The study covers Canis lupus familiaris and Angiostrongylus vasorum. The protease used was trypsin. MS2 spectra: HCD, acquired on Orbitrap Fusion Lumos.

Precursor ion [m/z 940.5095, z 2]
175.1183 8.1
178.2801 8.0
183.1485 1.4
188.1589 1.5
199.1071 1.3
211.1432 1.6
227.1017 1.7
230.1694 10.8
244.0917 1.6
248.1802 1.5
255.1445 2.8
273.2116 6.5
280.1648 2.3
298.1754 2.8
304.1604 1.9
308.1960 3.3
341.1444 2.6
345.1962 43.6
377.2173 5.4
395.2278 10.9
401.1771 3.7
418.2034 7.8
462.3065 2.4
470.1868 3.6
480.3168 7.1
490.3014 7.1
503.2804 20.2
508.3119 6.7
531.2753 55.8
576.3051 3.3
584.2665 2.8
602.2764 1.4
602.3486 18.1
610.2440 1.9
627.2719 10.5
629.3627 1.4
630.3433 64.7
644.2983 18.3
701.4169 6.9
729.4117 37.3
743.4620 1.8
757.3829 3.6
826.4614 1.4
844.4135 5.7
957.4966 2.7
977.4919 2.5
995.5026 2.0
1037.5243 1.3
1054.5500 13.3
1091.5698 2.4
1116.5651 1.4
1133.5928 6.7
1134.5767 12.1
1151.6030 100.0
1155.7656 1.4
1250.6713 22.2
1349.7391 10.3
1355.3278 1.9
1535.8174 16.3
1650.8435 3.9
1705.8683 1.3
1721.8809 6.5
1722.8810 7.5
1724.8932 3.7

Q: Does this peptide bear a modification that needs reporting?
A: Yes - a TMT 6/10/11-plex tag on the N-terminus.

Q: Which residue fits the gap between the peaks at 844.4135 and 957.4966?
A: Delta = 113.0831; match: leucine or isoleucine (L/I) (residue mass 113.0841).

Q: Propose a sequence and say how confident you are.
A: (+229.16)-DWVVPPLSIPENER
Posterior probability: 99%

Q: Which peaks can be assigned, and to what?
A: y1 (175.1183) | y2 (304.1604) | y3 (418.2034) | y5 (644.2983) | y6 (757.3829) | y7 (844.4135) | y8 (957.4966) | y9 (1054.5500) | y10 (1151.6030) | y10++ (576.3051) | y11 (1250.6713) | y12 (1349.7391) | y13 (1535.8174) | b1 (345.1962) | b2 (531.2753) | b3 (630.3433) | b4 (729.4117) | b5 (826.4614) | y3-NH3 (401.1771) | y5-NH3 (627.2719) | y9-NH3 (1037.5243) | y10-H2O (1133.5928) | y10-NH3 (1134.5767) | a2 (503.2804) | a3 (602.3486) | a4 (701.4169) | int. PL-CO (183.1485) | int. PE-CO (199.1071) | int. PL (211.1432) | int. PE (227.1017) | int. EN (244.0917) | int. PLS-H2O (280.1648) | int. PLS (298.1754) | int. PPL (308.1960) | int. PEN (341.1444) | int. PPLS (395.2278) | int. PENE (470.1868) | int. PPLSI (508.3119) | cleaved tag (230.1694)

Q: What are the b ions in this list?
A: b1, b2, b3, b4 and b5.

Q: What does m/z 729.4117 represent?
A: At m/z 729.4117 the ion is b4, which denotes the first 4 residues (DWVV), charge 1+.